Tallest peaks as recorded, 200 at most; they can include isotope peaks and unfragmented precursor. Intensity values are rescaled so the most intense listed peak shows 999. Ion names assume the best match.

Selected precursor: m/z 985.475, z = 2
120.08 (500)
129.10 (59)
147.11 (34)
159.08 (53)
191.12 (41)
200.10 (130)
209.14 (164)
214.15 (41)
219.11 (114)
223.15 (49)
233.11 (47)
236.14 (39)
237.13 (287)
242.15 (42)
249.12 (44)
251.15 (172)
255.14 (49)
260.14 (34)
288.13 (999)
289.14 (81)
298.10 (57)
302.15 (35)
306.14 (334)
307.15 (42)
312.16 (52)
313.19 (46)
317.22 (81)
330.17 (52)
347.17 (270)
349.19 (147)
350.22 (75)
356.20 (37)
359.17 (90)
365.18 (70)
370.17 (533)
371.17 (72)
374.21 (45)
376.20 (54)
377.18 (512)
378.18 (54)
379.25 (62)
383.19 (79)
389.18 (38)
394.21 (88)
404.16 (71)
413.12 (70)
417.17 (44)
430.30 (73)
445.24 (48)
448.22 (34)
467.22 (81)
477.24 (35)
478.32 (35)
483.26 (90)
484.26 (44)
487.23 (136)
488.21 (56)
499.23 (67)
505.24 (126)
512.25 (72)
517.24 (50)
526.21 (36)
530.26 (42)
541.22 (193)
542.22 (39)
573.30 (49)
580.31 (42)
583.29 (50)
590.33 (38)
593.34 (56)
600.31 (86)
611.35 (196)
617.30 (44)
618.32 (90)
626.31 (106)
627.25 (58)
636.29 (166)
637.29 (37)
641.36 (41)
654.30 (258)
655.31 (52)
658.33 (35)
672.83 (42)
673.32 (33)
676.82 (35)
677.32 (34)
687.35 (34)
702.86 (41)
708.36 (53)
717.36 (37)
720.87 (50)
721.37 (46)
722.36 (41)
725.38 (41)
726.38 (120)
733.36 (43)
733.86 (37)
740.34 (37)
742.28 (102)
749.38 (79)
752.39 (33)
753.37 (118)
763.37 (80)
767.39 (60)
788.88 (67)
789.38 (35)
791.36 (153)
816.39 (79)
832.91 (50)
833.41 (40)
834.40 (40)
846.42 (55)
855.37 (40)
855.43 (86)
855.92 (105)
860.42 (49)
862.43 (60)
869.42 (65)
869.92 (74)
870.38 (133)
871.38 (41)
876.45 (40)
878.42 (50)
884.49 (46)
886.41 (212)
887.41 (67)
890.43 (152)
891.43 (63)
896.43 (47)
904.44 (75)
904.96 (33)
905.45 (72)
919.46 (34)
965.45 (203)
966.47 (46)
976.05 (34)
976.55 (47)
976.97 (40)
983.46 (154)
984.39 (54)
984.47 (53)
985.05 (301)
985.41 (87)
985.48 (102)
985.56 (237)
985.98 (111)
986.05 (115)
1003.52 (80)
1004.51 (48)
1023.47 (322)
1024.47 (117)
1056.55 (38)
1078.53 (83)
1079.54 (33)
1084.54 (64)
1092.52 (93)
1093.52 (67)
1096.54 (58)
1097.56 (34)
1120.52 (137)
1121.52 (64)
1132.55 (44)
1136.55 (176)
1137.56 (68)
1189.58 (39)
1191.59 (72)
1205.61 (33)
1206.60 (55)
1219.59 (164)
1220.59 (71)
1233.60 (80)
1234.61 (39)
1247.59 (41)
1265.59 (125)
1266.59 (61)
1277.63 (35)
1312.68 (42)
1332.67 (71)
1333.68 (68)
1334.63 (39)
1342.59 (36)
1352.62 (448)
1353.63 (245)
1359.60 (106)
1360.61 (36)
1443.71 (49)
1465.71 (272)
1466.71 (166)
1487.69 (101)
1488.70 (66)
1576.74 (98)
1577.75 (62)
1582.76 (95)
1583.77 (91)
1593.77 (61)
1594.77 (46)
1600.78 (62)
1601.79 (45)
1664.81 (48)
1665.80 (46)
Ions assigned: {"120.08": "immonium F", "159.08": "b(2)", "191.12": "internal-FA-28", "200.10": "internal-AQ", "209.14": "internal-HV-28", "214.15": "internal-QL-28", "219.11": "internal-FA", "223.15": "internal-LH-28", "233.11": "y(2)", "237.13": "internal-HV", "242.15": "internal-QL", "249.12": "internal-TF", "251.15": "internal-LH", "288.13": "b(3)-18", "289.14": "b(3)-18 isotope", "298.10": "internal-HC(cam)", "306.14": "b(3)", "307.15": "b(3) isotope", "312.16": "internal-LSE-18", "313.19": "internal-AQL", "330.17": "internal-LSE", "347.17": "internal-FAQ", "349.19": "a(4)", "350.22": "internal-LHV", "359.17": "b(4)-18", "370.17": "y(3)", "371.17": "y(3) isotope", "377.18": "b(4)", "378.18": "b(4) isotope", "379.25": "internal-KLH", "404.16": "internal-C(cam)DK", "413.12": "internal-HC(cam)D", "448.22": "internal-TFAQ", "467.22": "internal-SELH", "477.24": "a(5)", "478.32": "internal-KLHV", "483.26": "y(4)", "484.26": "y(4) isotope", "487.23": "b(5)-18", "488.21": "b(5)-17", "505.24": "b(5)", "517.24": "internal-C(cam)DKL", "526.21": "internal-LHC(cam)D", "541.22": "internal-HC(cam)DK", "542.22": "internal-HC(cam)DK isotope", "590.33": "a(6)", "593.34": "y(5)-18", "600.31": "b(6)-18", "611.35": "y(5)", "618.32": "b(6)", "676.82": "y(11)^2+", "677.32": "y(11)^2+ isotope", "687.35": "b(7)-18", "726.38": "y(6)", "733.36": "y(12)^2+", "733.86": "y(12)^2+ isotope", "788.88": "y(13)-17^2+", "789.38": "y(13)-17^2+ isotope", "816.39": "b(8)-18", "832.91": "y(14)^2+", "833.41": "y(14)^2+ isotope", "834.40": "b(8)", "860.42": "b(15)-18^2+", "869.42": "b(15)^2+", "869.92": "b(15)^2+ isotope", "886.41": "y(7)", "887.41": "y(7) isotope", "1023.47": "y(8)", "1024.47": "y(8) isotope", "1056.55": "a(10)", "1084.54": "b(10)", "1136.55": "y(9)", "1137.56": "y(9) isotope", "1247.59": "y(10)-18", "1265.59": "y(10)", "1266.59": "y(10) isotope", "1352.62": "y(11)", "1353.63": "y(11) isotope", "1359.60": "b(12)", "1360.61": "b(12) isotope", "1465.71": "y(12)", "1466.71": "y(12) isotope", "1487.69": "b(13)", "1488.70": "b(13) isotope", "1576.74": "y(13)-17", "1577.75": "y(13)-17 isotope", "1582.76": "b(14)-18", "1583.77": "b(14)-18 isotope", "1593.77": "y(13)", "1594.77": "y(13) isotope", "1600.78": "b(14)", "1601.79": "b(14) isotope", "1664.81": "y(14)", "1665.80": "y(14) isotope"}
Likeliest peptide: GTFAQLSELHC(cam)DKLHVD, confident, 99%
Explained intensity: 60%; Bond coverage: 14 of 16; Neutral mass: 1968.935 Da; Order taken from the database: G1-T2, V16-D17

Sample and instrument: Sample organism: Homo sapiens. The sample: clinical group: histologically normal; time: fetal; material: ovary; extract: basic reversed-phase peptide fractionation; method: basic reversed-phase fractionation, LTQ Orbitrap Elite; fraction: 10. Method used for fragmentation: HCD.